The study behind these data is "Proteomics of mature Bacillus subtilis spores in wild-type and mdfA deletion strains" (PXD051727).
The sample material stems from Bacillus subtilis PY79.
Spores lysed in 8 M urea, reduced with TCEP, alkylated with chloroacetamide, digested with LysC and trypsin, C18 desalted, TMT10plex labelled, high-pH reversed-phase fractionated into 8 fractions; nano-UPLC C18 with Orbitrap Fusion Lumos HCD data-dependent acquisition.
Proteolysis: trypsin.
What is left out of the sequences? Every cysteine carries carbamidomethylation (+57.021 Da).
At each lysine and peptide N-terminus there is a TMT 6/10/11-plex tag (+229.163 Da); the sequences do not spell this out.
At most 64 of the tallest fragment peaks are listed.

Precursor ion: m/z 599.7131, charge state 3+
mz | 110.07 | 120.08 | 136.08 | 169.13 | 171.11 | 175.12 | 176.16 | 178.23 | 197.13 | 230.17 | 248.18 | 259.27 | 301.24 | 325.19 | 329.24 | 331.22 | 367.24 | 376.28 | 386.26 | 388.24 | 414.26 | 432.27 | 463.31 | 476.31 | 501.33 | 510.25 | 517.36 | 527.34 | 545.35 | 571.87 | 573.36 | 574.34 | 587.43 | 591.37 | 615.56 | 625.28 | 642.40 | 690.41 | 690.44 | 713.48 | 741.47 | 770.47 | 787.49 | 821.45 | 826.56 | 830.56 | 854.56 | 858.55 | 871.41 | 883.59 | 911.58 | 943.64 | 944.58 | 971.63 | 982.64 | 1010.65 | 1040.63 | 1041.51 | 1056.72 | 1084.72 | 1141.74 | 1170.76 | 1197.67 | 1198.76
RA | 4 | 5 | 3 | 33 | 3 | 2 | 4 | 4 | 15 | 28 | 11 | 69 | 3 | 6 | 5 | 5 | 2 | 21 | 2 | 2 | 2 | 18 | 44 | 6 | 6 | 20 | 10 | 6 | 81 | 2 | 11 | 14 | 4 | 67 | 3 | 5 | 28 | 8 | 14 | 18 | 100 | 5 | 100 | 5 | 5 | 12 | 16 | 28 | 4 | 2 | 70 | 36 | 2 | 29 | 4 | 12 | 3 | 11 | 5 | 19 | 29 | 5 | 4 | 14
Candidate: TTLPVIGVPVQSK (99%)
Modified residues: only the fixed ones; Precursor error: -0.1 ppm; Share of listed intensity explained: 66%; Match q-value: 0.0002; Protein: N5-carboxyaminoimidazole ribonucleotide mutase (purE, P12044); Protein positions: 79-91; Neutral mass: 1796.117 Da; Residues whose order the peaks leave open: none
Fragment assignments: 787.49: y5; 741.47: b5; 545.35: b3; 911.58: b7; 591.37: y3; 463.31: y2; 169.13: int. PV-CO; 642.40: b4; 230.17: intact tag; 376.28: y1; 713.48: a5; 432.27: b2; 854.56: b6; 197.13: int. PV; 574.34: y3-NH3; 690.44: y4; 1010.65: b8; 573.36: y3-H2O; 517.36: a3; 527.34: b3-H2O; 325.19: int. PVQ; 770.47: y5-NH3; 331.22: b1; 826.56: a6; 171.11: int. IG; 414.26: b2-H2O; 883.59: a7; 367.24: int. PVIG